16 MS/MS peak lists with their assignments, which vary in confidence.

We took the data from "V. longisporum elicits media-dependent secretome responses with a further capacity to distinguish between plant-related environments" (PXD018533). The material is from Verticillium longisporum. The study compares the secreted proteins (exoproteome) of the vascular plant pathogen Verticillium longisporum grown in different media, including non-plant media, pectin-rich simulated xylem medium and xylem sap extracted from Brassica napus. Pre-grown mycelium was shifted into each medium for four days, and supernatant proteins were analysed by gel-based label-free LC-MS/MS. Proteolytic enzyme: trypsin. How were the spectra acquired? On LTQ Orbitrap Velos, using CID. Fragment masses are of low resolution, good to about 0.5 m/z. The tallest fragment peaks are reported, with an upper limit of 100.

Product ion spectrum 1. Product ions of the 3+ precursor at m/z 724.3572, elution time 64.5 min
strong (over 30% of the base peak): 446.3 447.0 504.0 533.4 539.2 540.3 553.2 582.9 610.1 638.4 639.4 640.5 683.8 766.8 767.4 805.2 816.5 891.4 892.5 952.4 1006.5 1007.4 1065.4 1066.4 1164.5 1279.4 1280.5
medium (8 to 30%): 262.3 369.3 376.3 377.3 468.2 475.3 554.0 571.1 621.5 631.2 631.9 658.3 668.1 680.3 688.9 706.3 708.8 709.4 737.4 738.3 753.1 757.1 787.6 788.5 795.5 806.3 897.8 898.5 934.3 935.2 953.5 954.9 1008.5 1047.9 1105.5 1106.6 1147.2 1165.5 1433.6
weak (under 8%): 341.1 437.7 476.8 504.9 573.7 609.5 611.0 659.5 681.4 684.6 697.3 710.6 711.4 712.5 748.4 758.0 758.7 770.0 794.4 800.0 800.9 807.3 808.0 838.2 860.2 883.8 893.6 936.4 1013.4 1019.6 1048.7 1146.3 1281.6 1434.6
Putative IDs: {"LDDLNSFFIVDPGVVYN[Deamidated]DK": "highly likely, 95%"}
Modified residues: deamidation on N17; Calculated monoisotopic mass: 2170.0470 Da; Explained intensity: 53%
Peak identities:
262.3: y2 +DK
377.3: y3 +N[Deamidated]
738.3: y6 +VVY
795.5: y7 +G
892.5: y8 +P
1007.4: y9 +D
504.0: y9++
1106.6: y10 +V
610.1: y11++ +I
683.8: y12++ +F
757.1: y13++ +F
800.9: y14++ +S
571.1: b5
658.3: b6 +S
805.2: b7 +F
952.4: b8 +F
1065.4: b9 +I
533.4: b9++
1164.5: b10 +V
582.9: b10++
1279.4: b11 +D
688.9: b12++ +P
1433.6: b13 +G
766.8: b14++ +V
816.5: b15++ +V
897.8: b16++ +Y
748.4: y13-H2O++
934.3: b8-H2O
573.7: b10-H2O++
659.5: b6 M+1
806.3: b7 M+1
893.6: y8 M+1
953.5: b8 M+1
1008.5: y9 M+1
1066.4: b9 M+1
1165.5: b10 M+1
1280.5: b11 M+1
1434.6: b13 M+1

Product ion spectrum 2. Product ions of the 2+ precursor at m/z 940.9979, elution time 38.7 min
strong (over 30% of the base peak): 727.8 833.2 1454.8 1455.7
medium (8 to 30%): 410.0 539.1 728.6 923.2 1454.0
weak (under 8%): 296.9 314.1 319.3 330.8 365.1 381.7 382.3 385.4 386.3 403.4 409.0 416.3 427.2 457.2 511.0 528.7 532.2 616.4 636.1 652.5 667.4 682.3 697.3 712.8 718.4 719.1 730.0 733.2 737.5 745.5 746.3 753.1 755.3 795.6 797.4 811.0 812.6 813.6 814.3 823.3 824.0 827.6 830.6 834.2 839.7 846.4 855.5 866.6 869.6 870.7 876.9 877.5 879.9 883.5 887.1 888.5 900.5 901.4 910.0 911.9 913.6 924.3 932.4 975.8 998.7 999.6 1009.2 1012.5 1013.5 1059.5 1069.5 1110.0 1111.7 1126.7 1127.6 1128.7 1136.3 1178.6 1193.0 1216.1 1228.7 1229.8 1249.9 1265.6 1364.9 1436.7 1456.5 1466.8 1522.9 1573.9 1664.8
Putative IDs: {"SEPIPETQ[Deamidated]EGPVTVVVAK": "highly likely, 90%"}
Modified residues: deamidation on Q8; Calculated monoisotopic mass: 1879.9779 Da; Explained intensity: 56%
Peak identities:
416.3: y4
812.6: y8
869.6: y9 +G
1127.6: y11 +Q[Deamidated]E
1454.8: y14 +PET
727.8: y14++
833.2: y16++ +PI
427.2: b4
1012.5: b9
1069.5: b10 +G
719.1: y14-H2O++
824.0: y16-H2O++
866.6: b8-NH3
813.6: y8 M+1
870.7: y9 M+1
1013.5: b9 M+1
1128.7: y11 M+1
1455.7: y14 M+1

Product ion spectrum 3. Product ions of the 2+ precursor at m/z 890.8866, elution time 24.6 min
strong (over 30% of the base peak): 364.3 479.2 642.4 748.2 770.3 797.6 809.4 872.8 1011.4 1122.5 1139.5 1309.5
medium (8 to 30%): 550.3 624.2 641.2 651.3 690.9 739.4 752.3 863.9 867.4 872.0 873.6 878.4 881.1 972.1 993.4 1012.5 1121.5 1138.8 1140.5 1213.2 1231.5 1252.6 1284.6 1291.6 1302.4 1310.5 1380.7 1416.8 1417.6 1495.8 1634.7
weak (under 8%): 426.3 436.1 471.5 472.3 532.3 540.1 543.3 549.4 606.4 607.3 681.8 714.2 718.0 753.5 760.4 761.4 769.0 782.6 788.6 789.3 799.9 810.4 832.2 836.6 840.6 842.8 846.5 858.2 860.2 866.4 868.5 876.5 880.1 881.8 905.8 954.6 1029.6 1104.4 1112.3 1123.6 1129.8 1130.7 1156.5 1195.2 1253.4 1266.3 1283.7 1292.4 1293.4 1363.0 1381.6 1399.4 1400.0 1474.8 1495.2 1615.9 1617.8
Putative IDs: {"GEVN[Deamidated]AGLQDSGTTADGC[Carbamidomethyl]K": "highly likely, 95%"}
Modified residues: deamidation on N4 and carbamidomethylation on C17; Calculated monoisotopic mass: 1779.7581 Da; Explained intensity: 65%
Peak identities:
364.3: y3 +GC[Carbamidomethyl]K
479.2: y4 +D
550.3: y5 +A
651.3: y6 +T
752.3: y7 +T
809.4: y8 +G
1011.4: y10 +DS
1139.5: y11 +Q
1252.6: y12 +L
1309.5: y13 +G
1380.7: y14 +A
690.9: y14++
1495.8: y15 +N[Deamidated]
748.2: y15++
642.4: b7
770.3: b8 +Q
1029.6: b11 +DSG
1130.7: b12 +T
1231.5: b13 +T
1302.4: b14 +A
1417.6: b15 +D
1474.8: b16 +G
1634.7: b17 +C[Carbamidomethyl]
532.3: y5-H2O
878.4: y9-H2O
993.4: y10-H2O
1121.5: y11-H2O
1122.5: y11-NH3
1291.6: y13-H2O
739.4: y15-H2O++
624.2: b7-H2O
867.4: b9-H2O
1284.6: b14-H2O
1617.8: b17-NH3
810.4: y8 M+1
1123.6: y11-NH3 M+1
1140.5: y11 M+1
1310.5: y13 M+1
1381.6: y14 M+1

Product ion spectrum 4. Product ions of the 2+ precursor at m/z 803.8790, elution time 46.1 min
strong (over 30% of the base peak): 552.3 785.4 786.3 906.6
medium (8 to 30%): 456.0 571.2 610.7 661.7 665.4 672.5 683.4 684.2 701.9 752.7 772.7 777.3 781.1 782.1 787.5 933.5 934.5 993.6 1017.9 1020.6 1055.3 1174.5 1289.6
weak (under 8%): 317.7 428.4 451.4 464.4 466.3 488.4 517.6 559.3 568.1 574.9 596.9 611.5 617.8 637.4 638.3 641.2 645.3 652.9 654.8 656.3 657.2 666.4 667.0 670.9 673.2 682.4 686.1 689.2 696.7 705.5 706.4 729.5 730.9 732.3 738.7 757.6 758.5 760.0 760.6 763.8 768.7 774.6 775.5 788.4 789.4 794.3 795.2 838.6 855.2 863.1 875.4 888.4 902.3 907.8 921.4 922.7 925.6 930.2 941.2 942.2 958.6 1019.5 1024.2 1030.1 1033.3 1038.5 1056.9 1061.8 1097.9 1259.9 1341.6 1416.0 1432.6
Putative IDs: {"GFIDN[Ammonia-loss]GNPGSITFER": "more likely than not, 65%", "GFIDNGN[Ammonia-loss]PGSITFER": "less likely, 5%"}
Too few site-determining ions to place the modification firmly.
Peak identities (first sequence):
451.4: y3 +FER
552.3: y4 +T
665.4: y5 +I
752.7: y6 +S
906.6: y8 +PG
1020.6: y9 +N
1174.5: y11 +N[Ammonia-loss]G
1289.6: y12 +D
701.9: y13++ +I
1055.3: b11
1432.6: b14 +TFE
888.4: y8-H2O
683.4: b7-H2O
684.2: b7-NH3
1038.5: b11-NH3
559.3: a6
666.4: y5 M+1

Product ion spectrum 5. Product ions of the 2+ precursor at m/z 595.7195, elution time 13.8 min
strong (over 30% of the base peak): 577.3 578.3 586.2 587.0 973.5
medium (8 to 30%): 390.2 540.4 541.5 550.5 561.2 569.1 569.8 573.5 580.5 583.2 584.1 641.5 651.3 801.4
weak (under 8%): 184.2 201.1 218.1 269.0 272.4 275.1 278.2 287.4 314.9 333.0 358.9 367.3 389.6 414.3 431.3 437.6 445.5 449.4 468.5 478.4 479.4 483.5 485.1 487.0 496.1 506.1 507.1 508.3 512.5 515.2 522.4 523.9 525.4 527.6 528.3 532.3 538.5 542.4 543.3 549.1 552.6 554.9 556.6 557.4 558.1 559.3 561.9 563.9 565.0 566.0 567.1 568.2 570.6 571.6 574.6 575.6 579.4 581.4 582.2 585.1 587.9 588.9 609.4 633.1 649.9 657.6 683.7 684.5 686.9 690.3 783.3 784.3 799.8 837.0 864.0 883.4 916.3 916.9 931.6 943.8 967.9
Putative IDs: {"GC[Carbamidomethyl]GDC[Carbamidomethyl]TGN[Ammonia-loss]GGPR": "more likely than not, 70%"}
Peak identities:
483.5: y5
540.4: y6 +G
641.5: y7 +T
801.4: y8 +C[Carbamidomethyl]
973.5: y10 +GD
218.1: b2 +GC[Carbamidomethyl]
275.1: b3 +G
390.2: b4 +D
651.3: b6 +C[Carbamidomethyl]T
532.3: b5-H2O
690.3: b7-H2O

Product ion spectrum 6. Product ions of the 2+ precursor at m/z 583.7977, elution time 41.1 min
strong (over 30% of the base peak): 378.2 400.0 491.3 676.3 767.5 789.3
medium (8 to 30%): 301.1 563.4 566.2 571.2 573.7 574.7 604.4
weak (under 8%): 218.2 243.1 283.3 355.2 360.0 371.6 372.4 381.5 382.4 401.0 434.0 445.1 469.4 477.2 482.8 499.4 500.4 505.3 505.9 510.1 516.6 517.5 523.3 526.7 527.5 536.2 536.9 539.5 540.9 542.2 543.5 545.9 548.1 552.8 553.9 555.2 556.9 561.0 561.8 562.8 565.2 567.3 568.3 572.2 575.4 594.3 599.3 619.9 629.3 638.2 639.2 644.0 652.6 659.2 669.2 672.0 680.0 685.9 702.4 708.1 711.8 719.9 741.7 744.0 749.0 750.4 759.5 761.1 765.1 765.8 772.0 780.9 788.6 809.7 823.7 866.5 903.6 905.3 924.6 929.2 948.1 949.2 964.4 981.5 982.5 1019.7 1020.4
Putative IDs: {"[Formyl]-GTNVYILC[Carbamidomethyl]AK": "highly likely, 90%"}
Modified residues: formylation on the N-terminus and carbamidomethylation on C8; Calculated monoisotopic mass: 1165.5801 Da; Explained intensity: 66%
Peak identities:
218.2: y2 +AK
378.2: y3 +C[Carbamidomethyl]
491.3: y4 +L
604.4: y5 +I
767.5: y6 +Y
866.5: y7 +V
301.1: b3 +[Formyl]-GTN
400.0: b4 +V
563.4: b5 +Y
676.3: b6 +I
789.3: b7 +L
1020.4: b9 +C[Carbamidomethyl]A
750.4: y6-NH3
659.2: b6-NH3
574.7: p-H2O++
401.0: b4 M+1

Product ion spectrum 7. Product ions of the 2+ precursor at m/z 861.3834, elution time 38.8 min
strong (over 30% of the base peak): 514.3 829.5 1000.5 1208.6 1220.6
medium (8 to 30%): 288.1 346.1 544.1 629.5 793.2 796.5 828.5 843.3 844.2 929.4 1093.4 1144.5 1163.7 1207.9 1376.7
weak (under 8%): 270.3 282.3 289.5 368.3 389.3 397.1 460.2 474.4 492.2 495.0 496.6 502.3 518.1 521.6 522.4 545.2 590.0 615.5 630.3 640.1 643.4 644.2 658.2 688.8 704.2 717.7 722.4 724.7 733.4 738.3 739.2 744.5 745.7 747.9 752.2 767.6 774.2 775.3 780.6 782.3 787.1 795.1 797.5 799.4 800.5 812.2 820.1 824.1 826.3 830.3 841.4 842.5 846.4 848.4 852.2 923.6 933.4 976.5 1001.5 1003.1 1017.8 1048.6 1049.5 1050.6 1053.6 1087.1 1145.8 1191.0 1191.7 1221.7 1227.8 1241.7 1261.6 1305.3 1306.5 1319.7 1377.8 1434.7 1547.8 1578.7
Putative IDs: {"[Formyl]-WMGVGYAANDDPEIR": "highly likely, 90%"}
Modified residues: formylation on the N-terminus; Calculated monoisotopic mass: 1720.7515 Da; Explained intensity: 57%
Peak identities:
288.1: y2 +IR
514.3: y4 +PE
629.5: y5 +D
744.5: y6 +D
929.4: y8 +AN
1000.5: y9 +A
1163.7: y10 +Y
1220.6: y11 +G
1319.7: y12 +V
1376.7: y13 +G
346.1: b2 +[Formyl]-WM
502.3: b4 +GV
722.4: b6 +GY
793.2: b7 +A
1093.4: b10 +AND
1208.6: b11 +D
1434.7: b13 +PE
1547.8: b14 +I
270.3: y2-H2O
841.4: y7-NH3
704.2: b6-H2O
775.3: b7-H2O
846.4: b8-H2O
474.4: a4
630.3: y5 M+1
1001.5: y9 M+1
1221.7: y11 M+1
1377.8: y13 M+1

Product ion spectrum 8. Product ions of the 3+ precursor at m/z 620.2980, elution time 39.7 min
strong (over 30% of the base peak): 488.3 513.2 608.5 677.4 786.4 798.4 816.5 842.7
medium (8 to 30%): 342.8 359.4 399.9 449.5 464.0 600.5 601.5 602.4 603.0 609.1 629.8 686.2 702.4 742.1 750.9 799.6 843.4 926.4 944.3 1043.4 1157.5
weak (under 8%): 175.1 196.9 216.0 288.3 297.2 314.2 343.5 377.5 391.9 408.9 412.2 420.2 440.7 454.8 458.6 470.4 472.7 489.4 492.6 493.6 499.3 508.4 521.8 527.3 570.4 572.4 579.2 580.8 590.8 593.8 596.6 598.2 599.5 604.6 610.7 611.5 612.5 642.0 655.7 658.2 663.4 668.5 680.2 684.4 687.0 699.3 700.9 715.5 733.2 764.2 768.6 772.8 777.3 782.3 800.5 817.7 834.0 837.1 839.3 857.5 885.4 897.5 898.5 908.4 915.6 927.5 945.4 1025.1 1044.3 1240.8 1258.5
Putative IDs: {"APGADDN[Deamidated]GTGSVNTLEALR": "almost certain, 98%"}
Modified residues: deamidation on N7; Calculated monoisotopic mass: 1857.8704 Da; Explained intensity: 63%
Peak identities:
175.1: y1 +R
288.3: y2 +L
359.4: y3 +A
488.3: y4 +E
601.5: y5 +L
702.4: y6 +T
816.5: y7 +N
609.1: y12++
297.2: b4
412.2: b5 +D
527.3: b6 +D
857.5: b10
944.3: b11 +S
472.7: b11++
1043.4: b12 +V
1157.5: b13 +N
1258.5: b14 +T
629.8: b14++
686.2: b15++ +L
750.9: b16++ +E
786.4: b17++ +A
842.7: b18++ +L
798.4: y7-H2O
897.5: y8-H2O
600.5: y12-H2O++
839.3: b10-H2O
926.4: b11-H2O
464.0: b11-H2O++
513.2: b12-H2O++
677.4: b15-H2O++
742.1: b16-H2O++
834.0: b18-H2O++
489.4: y4 M+1
602.4: y5 M+1
799.6: y7-H2O M+1
898.5: y8-H2O M+1
927.5: b11-H2O M+1
945.4: b11 M+1
1044.3: b12 M+1

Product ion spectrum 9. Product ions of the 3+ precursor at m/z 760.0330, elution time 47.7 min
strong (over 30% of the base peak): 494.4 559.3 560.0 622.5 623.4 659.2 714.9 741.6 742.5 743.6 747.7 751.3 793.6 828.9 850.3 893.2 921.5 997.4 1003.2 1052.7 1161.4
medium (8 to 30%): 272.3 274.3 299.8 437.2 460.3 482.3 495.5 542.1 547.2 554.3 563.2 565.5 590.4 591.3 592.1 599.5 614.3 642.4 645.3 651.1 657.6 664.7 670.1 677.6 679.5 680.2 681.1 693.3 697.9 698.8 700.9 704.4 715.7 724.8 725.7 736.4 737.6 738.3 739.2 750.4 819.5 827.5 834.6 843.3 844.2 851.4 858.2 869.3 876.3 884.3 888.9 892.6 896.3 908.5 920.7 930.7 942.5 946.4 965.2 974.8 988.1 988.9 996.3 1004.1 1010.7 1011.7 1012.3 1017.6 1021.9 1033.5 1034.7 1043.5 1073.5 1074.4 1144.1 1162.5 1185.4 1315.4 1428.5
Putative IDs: {"VWPGSE[Methyl]TDFQPGLGGGGGAGYVR": "more likely than not, 70%", "VWPGSETD[Methyl]FQPGLGGGGGAGYVR": "less likely, 15%"}
Too few site-determining ions to place the modification firmly.
Peak identities (first sequence):
274.3: y2 +VR
437.2: y3 +Y
494.4: y4 +G
565.5: y5 +A
622.5: y6 +G
679.5: y7 +G
736.4: y8 +G
793.6: y9 +G
850.3: y10 +G
482.3: y11++ +L
559.3: y13++ +PG
997.4: y21++
1033.5: b9
1161.4: b10 +Q
714.9: b13++ +PGL
828.9: b17++
893.2: b19++ +GA
921.5: b20++ +G
1003.2: b21++ +Y
1052.7: b22++ +V
495.5: y4 M+1
851.4: y10 M+1
1034.7: b9 M+1
1162.5: b10 M+1

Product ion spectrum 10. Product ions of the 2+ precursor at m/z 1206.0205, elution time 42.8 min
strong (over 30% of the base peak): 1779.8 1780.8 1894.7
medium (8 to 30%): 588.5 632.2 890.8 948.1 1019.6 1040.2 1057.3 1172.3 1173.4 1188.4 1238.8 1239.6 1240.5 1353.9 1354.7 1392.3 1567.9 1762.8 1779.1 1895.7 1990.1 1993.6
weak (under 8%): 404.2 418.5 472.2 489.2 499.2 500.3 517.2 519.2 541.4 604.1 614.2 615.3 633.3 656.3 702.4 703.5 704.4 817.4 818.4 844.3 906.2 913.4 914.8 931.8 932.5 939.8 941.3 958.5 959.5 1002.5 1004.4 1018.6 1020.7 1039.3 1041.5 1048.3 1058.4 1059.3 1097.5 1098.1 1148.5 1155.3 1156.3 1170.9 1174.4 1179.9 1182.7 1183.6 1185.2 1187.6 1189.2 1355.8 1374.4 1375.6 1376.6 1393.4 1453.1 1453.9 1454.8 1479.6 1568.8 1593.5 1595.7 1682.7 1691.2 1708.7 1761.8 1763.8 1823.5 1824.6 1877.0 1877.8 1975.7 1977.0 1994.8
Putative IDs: {"GC[Carbamidomethyl]DAIDPDNVDGYSNDN[Deamidated]GIGLTK": "almost certain, 98%"}
Modified residues: carbamidomethylation on C2 and deamidation on N17; Calculated monoisotopic mass: 2410.0231 Da; Explained intensity: 79%
Peak identities:
588.5: y6
703.5: y7 +N[Deamidated]
818.4: y8 +D
932.5: y9 +N
1019.6: y10 +S
1182.7: y11 +Y
1239.6: y12 +G
1354.7: y13 +D
1567.9: y15 +NV
1682.7: y16 +D
1779.8: y17 +P
890.8: y17++
1894.7: y18 +D
948.1: y18++
1004.4: y19++ +I
1097.5: y21++ +DA
404.2: b4
517.2: b5 +I
632.2: b6 +D
844.3: b8 +PD
958.5: b9 +N
1057.3: b10 +V
1172.3: b11 +D
1392.3: b13 +GY
1479.6: b14 +S
1593.5: b15 +N
1708.7: b16 +D
1823.5: b17 +N[Deamidated]
1993.6: b19 +GI
1761.8: y17-H2O
1762.8: y17-NH3
1877.8: y18-NH3
499.2: b5-H2O
614.2: b6-H2O
941.3: b9-NH3
1155.3: b11-NH3
1374.4: b13-H2O
1375.6: b13-NH3
1975.7: b19-H2O
489.2: a5
604.1: a6
1040.2: b10-NH3 or y20++
615.3: b6-H2O M+1
633.3: b6 M+1
704.4: y7 M+1
959.5: b9 M+1
1020.7: y10 M+1
1058.4: b10 M+1
1156.3: b11-NH3 M+1
1173.4: b11 M+1
1183.6: y11 M+1
1240.5: y12 M+1
1355.8: y13 M+1
1376.6: b13-NH3 M+1
1393.4: b13 M+1
1568.8: y15 M+1
1763.8: y17-NH3 M+1
1780.8: y17 M+1
1824.6: b17 M+1
1895.7: y18 M+1
1994.8: b19 M+1

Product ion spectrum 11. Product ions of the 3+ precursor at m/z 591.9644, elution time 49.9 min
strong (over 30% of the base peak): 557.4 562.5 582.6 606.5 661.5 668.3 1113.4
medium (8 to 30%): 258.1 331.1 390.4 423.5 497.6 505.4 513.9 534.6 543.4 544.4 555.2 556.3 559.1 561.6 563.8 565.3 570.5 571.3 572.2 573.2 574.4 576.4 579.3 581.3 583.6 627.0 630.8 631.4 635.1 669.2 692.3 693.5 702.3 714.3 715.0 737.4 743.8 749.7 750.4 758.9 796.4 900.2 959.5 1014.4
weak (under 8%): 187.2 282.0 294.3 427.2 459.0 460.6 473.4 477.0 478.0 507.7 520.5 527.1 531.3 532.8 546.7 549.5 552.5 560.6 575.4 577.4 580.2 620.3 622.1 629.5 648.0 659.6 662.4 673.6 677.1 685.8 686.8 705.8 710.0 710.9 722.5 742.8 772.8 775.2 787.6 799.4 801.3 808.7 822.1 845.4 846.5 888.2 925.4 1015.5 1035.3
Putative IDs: {"AWIEN[Deamidated]GITNIVGDNTR": "more likely than not, 80%", "AWIENGITN[Deamidated]IVGDNTR": "less likely, 10%"}
Peak identities (first sequence):
390.4: y3 +NTR
505.4: y4 +D
562.5: y5 +G
661.5: y6 +V
702.3: y13++
758.9: y14++ +I
258.1: b2 +AW
557.4: b10++
662.4: y6 M+1

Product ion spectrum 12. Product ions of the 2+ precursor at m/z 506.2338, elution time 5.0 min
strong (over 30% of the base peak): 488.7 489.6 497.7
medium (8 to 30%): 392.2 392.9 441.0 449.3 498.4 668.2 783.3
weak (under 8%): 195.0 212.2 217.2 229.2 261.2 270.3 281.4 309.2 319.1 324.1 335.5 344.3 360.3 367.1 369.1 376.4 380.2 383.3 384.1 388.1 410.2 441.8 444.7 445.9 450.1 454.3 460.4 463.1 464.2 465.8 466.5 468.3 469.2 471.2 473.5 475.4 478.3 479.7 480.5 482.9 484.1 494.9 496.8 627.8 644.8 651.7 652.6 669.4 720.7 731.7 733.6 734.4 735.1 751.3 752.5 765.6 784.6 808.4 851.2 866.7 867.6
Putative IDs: {"NNN[Deamidated]GNHVGGK": "highly likely, 85%", "NNNGN[Deamidated]HVGGK": "less likely, 10%"}
Too few site-determining ions to place the modification firmly.
Modified residues: deamidation on N3; Calculated monoisotopic mass: 1010.4530 Da; Explained intensity: 21%
Peak identities (first sequence):
261.2: y3 +GGK
360.3: y4 +V
668.2: y7 +GNH
783.3: y8 +N[Deamidated]
392.2: y8++
449.3: y9++ +N
229.2: b2 +NN
344.3: b3 +N[Deamidated]
751.3: b7
808.4: b8 +G
212.2: b2-NH3
383.3: b4-H2O
384.1: b4-NH3
669.4: y7 M+1

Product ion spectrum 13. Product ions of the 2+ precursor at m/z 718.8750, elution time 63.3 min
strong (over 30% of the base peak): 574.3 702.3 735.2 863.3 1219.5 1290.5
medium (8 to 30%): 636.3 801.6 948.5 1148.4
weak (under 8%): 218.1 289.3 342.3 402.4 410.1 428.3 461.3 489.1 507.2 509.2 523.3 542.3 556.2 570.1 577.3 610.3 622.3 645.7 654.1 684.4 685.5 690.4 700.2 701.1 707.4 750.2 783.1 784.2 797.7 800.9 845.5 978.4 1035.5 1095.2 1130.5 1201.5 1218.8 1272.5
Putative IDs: {"ILDFFVQN[Deamidated]GLAAQ": "almost certain, 99%"}
Modified residues: deamidation on N8; Calculated monoisotopic mass: 1435.7347 Da; Explained intensity: 89%
Peak identities:
218.1: y2 +AQ
289.3: y3 +A
574.3: y6 +N[Deamidated]GL
702.3: y7 +Q
801.6: y8 +V
948.5: y9 +F
342.3: b3 +ILD
489.1: b4 +F
636.3: b5 +F
735.2: b6 +V
863.3: b7 +Q
978.4: b8 +N[Deamidated]
1035.5: b9 +G
1148.4: b10 +L
1219.5: b11 +A
1290.5: b12 +A
684.4: y7-H2O
1201.5: b11-H2O
1272.5: b12-H2O
685.5: y7-H2O M+1

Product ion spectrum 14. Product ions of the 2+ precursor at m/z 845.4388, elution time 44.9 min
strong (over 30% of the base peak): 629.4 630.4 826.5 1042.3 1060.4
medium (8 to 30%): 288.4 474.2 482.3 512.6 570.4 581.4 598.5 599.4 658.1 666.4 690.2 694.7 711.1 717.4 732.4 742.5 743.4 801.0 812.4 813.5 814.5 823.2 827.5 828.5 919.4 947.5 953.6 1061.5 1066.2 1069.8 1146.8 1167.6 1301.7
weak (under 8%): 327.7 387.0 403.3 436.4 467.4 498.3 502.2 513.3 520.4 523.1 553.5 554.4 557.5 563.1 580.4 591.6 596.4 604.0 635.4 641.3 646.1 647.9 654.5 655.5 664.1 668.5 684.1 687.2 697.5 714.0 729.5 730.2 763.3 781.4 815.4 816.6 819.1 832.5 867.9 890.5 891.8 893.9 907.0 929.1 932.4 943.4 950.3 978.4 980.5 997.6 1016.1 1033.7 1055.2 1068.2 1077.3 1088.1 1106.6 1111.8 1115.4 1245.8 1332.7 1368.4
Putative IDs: none found

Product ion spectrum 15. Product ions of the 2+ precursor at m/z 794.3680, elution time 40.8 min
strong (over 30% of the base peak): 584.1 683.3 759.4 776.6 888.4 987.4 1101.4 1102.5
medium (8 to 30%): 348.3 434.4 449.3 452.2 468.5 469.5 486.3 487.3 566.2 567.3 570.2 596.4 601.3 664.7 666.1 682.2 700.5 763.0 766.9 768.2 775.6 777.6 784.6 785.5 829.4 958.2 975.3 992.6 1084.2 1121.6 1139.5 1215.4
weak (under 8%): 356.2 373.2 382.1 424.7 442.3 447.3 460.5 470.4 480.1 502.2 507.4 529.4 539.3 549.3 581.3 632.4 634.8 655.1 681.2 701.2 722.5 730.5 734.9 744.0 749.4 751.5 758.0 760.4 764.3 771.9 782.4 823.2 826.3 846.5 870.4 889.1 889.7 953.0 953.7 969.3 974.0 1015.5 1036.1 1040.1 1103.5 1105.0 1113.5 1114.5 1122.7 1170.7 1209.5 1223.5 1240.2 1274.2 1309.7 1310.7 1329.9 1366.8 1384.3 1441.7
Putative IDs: {"SGNNLN[Deamidated]VEYFTSGGK": "highly likely, 90%"}
Modified residues: deamidation on N6; Calculated monoisotopic mass: 1586.7213 Da; Explained intensity: 45%
Peak identities:
348.3: y4
449.3: y5 +T
596.4: y6 +F
759.4: y7 +Y
888.4: y8 +E
987.4: y9 +V
1102.5: y10 +N[Deamidated]
373.2: b4
486.3: b5 +L
601.3: b6 +N[Deamidated]
700.5: b7 +V
829.4: b8 +E
992.6: b9 +Y
1139.5: b10 +F
1441.7: b14
870.4: y8-H2O
356.2: b4-NH3
683.3: b7-NH3
1121.6: b10-H2O
1309.7: b12-H2O
1310.7: b12-NH3
785.5: p-H2O++
760.4: y7 M+1
1103.5: y10 M+1

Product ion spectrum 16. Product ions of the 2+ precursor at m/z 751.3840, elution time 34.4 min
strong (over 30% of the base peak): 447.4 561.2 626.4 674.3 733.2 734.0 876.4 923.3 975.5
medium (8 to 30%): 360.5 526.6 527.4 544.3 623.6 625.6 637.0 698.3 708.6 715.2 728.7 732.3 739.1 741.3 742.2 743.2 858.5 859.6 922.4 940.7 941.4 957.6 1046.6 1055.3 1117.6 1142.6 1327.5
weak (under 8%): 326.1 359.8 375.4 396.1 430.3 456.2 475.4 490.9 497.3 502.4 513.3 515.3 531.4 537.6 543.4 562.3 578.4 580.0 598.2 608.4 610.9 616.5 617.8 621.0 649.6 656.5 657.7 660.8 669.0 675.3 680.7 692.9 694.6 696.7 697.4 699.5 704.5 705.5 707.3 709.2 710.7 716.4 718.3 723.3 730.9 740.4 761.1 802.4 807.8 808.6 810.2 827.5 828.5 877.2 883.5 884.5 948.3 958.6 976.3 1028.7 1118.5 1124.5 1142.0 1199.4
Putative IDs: {"AAIQ[Deamidated]AAVDSINSGQR": "highly likely, 95%"}
Modified residues: deamidation on Q4; Calculated monoisotopic mass: 1500.7532 Da; Explained intensity: 54%
Peak identities:
447.4: y4
561.2: y5 +N
674.3: y6 +I
876.4: y8 +DS
975.5: y9 +V
1046.6: y10 +A
1117.6: y11 +A
456.2: b5
527.4: b6 +A
626.4: b7 +V
741.3: b8 +D
828.5: b9 +S
941.4: b10 +I
1055.3: b11 +N
1142.6: b12 +S
1327.5: b14 +GQ
544.3: y5-NH3
608.4: b7-H2O
723.3: b8-H2O
923.3: b10-H2O
1124.5: b12-H2O
742.2: p-H2O++
562.3: y5 M+1
675.3: y6 M+1
877.2: y8 M+1
976.3: y9 M+1
1118.5: y11 M+1